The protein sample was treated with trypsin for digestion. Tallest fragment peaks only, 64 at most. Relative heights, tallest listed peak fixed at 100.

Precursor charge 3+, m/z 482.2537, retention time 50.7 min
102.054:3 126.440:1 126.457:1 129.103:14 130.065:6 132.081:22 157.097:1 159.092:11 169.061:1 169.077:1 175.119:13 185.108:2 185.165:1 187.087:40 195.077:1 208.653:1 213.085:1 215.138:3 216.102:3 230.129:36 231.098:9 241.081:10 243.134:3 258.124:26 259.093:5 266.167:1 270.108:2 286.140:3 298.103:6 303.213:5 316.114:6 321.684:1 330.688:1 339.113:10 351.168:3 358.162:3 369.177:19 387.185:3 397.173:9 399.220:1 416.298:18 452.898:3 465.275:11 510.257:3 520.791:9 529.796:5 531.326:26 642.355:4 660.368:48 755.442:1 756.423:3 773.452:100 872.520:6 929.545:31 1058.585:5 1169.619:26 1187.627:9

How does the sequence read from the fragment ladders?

The uncharged mass of the precursor at m/z 482.2537 (3+) is 1443.739 Da.

Stepping through the y ions from the C-terminus, beginning from water plus a proton (19.018):
y1 175.119: +156.101 = R
y2 303.213: +128.094 = K
y3 416.298: +113.085 = L/I
y4 531.326: +115.028 = D
y5 660.368: +129.042 = E
y6 773.452: +113.084 = L/I
y7 872.520: +99.068 = V
y8 929.545: +57.025 = G
y9 1058.585: +129.040 = E
y10 1187.627: +129.042 = E
The last y ion falls 257.12 short of MH+, which corresponds to a gap that fits A + W, or E + K, or E + Q (order open)

From these steps alone: {257.12}EEGVLEDLKR. Leu and Ile weigh the same, so both are written L.

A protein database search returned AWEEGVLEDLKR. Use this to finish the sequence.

AW accounts for the 257.12 gap (calc. 257.116).
The peptide's calculated mass is 1443.736 Da.

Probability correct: 0.99
Assignments:
102.054  immonium E
129.103  int(GV-CO)
157.097  int(GV)
159.092  immonium W
175.119  y1
208.653  y3^2
215.138  int(LE-CO)
230.129  a2
231.098  int(EE-CO)
241.081  int(EE-H2O)
243.134  int(LE)
258.124  b2
259.093  int(EE)
266.167  y4^2
286.140  int(EGV)
298.103  int(EEG-H2O)
303.213  y2
316.114  int(EEG)
321.684  y5-H2O^2
330.688  y5^2
358.162  int(LED)
416.298  y3
465.275  y8^2
520.791  y9-H2O^2
529.796  y9^2
531.326  y4
642.355  y5-H2O
660.368  y5
755.442  y6-H2O
756.423  y6-NH3
773.452  y6
872.520  y7
929.545  y8
1058.585  y9
1169.619  y10-H2O
1187.627  y10